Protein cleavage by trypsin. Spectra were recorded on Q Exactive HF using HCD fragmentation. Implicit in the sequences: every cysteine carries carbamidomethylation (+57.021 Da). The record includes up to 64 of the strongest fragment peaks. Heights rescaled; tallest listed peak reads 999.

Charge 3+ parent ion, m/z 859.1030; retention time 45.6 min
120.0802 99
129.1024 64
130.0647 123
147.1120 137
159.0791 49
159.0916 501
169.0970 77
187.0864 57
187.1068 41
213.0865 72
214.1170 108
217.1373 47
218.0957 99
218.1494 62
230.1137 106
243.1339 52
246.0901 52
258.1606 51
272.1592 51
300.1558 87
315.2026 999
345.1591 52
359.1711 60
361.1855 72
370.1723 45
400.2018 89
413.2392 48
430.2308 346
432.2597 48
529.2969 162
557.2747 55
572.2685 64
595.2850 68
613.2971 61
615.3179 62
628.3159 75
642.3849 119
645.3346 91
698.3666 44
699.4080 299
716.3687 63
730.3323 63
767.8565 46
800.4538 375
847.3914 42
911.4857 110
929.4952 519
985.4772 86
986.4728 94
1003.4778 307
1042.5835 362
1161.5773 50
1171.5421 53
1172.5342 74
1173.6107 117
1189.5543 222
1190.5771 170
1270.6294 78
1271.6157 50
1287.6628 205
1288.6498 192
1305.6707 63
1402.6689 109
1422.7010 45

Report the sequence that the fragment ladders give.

The precursor ion at m/z 859.1030 carries charge 3+, so its neutral mass is 2574.287 Da.

The y-ion series, read from the C-terminus, with a start of 19.018 (water plus a proton):
y1 147.1120: +128.0942 = K
y2 218.1494: +71.0374 = A
y3 315.2026: +97.0532 = P
y4 430.2308: +115.0282 = D
y5 529.2969: +99.0661 = V
y6 642.3849: +113.0880 = L/I
y7 699.4080: +57.0231 = G
y8 800.4538: +101.0458 = T
y9 929.4952: +129.0414 = E
y10 1042.5835: +113.0883 = L/I
y11 1173.6107: +131.0272 = M
y12 1287.6628: +114.0521 = N
Taking the last y ion from MH+ leaves 1287.63 = residues not identified by this step

b series, N-terminal end first, starting from the mass of a proton (1.007):
b ion 645.3346: +644.3273 = residues not identified by this step
b ion 716.3687: +71.0341 = A
b ion 1003.4778: +287.1091 = possibly T + W
b ion 1189.5543: +186.0765 = W
b ion 1402.6689: +213.1146 = possibly G + R, or N + V

b 1189.5543 plus y 1287.6628 differs from the neutral mass plus two protons by 99.08 = V

Sequence with mass gaps: [644.3273 Da]A[287.1091 Da]WVNMLETGLVDPAK. I and L are not distinguished.

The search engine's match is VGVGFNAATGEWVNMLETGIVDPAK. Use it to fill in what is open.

VGVGFNA weighs 644.328, for the gap of 644.3273.
TGE weighs 287.112, for the gap of 287.1091.
Total: 2574.279 Da calculated, 2574.287 Da from the precursor.

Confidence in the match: 99%
Ions assigned: 120.0802 -> Imm-F | 129.1024 -> a2 | 147.1120 -> y1 | 159.0916 -> Imm-W | 169.0970 -> int. PA | 213.0865 -> int. DP | 214.1170 -> int. VN | 218.0957 -> int. NM-CO | 218.1494 -> y2 | 230.1137 -> int. ATG | 243.1339 -> int. LE | 246.0901 -> int. NM | 272.1592 -> int. TGI | 315.2026 -> y3 | 345.1591 -> int. VNM | 361.1855 -> int. GVGF | 430.2308 -> y4 | 529.2969 -> y5 | 557.2747 -> b6-NH3 | 628.3159 -> b7-NH3 | 642.3849 -> y6 | 645.3346 -> b7 | 698.3666 -> b8-H2O | 699.4080 -> y7 | 716.3687 -> b8 | 800.4538 -> y8 | 911.4857 -> y9-H2O | 929.4952 -> y9 | 985.4772 -> b11-H2O | 986.4728 -> b11-NH3 | 1003.4778 -> b11 | 1042.5835 -> y10 | 1171.5421 -> b12-H2O | 1172.5342 -> b12-NH3 | 1173.6107 -> y11 | 1189.5543 -> b12 | 1270.6294 -> b13-H2O | 1271.6157 -> b13-NH3 | 1287.6628 -> y12 | 1288.6498 -> b13 | 1402.6689 -> b14